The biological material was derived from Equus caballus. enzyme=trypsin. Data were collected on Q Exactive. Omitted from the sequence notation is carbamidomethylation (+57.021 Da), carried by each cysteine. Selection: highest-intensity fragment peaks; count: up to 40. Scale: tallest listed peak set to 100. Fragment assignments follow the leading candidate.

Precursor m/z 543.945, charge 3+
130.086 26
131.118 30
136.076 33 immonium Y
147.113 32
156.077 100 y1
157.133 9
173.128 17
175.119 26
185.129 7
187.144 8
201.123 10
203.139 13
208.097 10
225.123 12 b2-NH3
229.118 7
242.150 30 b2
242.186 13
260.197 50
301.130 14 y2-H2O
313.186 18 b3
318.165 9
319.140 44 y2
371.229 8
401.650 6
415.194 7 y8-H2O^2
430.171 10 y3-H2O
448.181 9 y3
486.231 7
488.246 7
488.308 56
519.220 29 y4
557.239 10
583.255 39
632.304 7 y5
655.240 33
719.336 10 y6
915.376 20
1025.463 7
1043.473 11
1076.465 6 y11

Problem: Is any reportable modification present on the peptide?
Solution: Nope.

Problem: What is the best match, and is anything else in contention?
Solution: {"LQALKDGGGASLAEYH": 0.99}

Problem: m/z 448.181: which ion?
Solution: m/z 448.181, ion y3, the last 3 residues (EYH), charge 1+.

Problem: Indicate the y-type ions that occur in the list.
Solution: y1, y2, y3, y4, y5, y6 and y11.

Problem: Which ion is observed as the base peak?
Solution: m/z: 156.077 | Ion: y1 | Description: the last residue (H), charge 1+

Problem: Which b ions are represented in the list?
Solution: b2 and b3.